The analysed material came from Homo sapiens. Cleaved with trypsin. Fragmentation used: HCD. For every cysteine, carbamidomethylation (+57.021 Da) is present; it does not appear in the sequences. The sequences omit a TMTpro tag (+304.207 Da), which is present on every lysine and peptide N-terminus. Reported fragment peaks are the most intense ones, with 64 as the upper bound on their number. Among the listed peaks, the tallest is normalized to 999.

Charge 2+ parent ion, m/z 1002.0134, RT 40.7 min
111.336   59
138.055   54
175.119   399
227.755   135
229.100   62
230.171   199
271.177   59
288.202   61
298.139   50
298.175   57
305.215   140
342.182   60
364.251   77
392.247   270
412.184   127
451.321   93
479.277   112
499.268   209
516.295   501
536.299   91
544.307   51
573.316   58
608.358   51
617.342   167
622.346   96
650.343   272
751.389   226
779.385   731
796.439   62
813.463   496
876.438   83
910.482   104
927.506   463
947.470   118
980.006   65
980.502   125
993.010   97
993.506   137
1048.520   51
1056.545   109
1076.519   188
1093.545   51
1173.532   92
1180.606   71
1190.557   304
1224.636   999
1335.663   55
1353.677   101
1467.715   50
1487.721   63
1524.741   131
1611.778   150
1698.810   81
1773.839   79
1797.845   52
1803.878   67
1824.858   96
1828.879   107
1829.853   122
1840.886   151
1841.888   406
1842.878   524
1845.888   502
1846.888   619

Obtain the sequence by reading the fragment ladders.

The precursor m/z of 1002.0134 at charge 2+ translates to a neutral mass of 2002.012 Da.

y series | from C-terminus | start H2O + H+ (19.018):
y1 175.119: +156.101 = R
y2 288.202: +113.083 = L/I
y4 516.295: +228.093 = a gap consistent with D + L/I, or E + V, or M + P, or N + N
y5 617.342: +101.047 = T
y7 813.463: +196.121 = a gap consistent with P + V
y8 927.506: +114.043 = N
y9 1056.545: +129.039 = E
y11 1224.636: +168.091 = a gap consistent with A + P
y12 1353.677: +129.041 = E
y13 1467.715: +114.038 = N
y14 1524.741: +57.026 = G
y15 1611.778: +87.037 = S
Final y -> MH+: 391.24 = S with the terminal +304.21

b series, read from the N-terminus, starting from a proton (1.007):
b1 392.247: +391.240 = S with the terminal +304.21
b2 479.277: +87.030 = S
b3 536.299: +57.022 = G
b4 650.343: +114.044 = N
b5 779.385: +129.042 = E
b6 876.438: +97.053 = P
b7 947.470: +71.032 = A
b8 1076.519: +129.049 = E
b9 1190.557: +114.038 = N
b 1487.721: +297.164 = a gap (residues unknown)
b 1828.879: +341.158 = a gap (residues unknown)
Between the last b ion and the whole peptide (MH+ - H2O): 156.13 = R

These steps get as far as SSGNEPAEN<196.121>T<228.093>LR, leaving the gaps open. I and L are not distinguished.

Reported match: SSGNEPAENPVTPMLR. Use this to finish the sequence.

The gap of 196.121 is PV, calculated 196.121.
The gap of 228.093 is PM, calculated 228.093.
Calculated mass 2002.011 Da; observed 2002.012 Da.

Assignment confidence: very strong
Peak assignments:
175.119 → y1+
229.100 → internal-PM
271.177 → y2-NH3+
288.202 → y2+
298.139 → internal-EPA
298.175 → internal-PVT
305.215 → tag ion
342.182 → internal-PML
364.251 → a1+
392.247 → b1+
412.184 → internal-NEPA
479.277 → b2+
499.268 → y4-NH3+
516.295 → y4+
536.299 → b3+
617.342 → y5+
622.346 → a4+
650.343 → b4+
751.389 → a5+
779.385 → b5+
796.439 → y7-NH3+
813.463 → y7+
876.438 → b6+
910.482 → y8-NH3+
927.506 → y8+
947.470 → b7+
993.010 → prec-H2O++
993.506 → prec-NH3++
1048.520 → a8+
1056.545 → y9+
1076.519 → b8+
1173.532 → b9-NH3+
1190.557 → b9+
1224.636 → y11+
1335.663 → y12-H2O+
1353.677 → y12+
1467.715 → y13+
1487.721 → b12+
1524.741 → y14+
1611.778 → y15+
1698.810 → b14-NH3+
1828.879 → b15+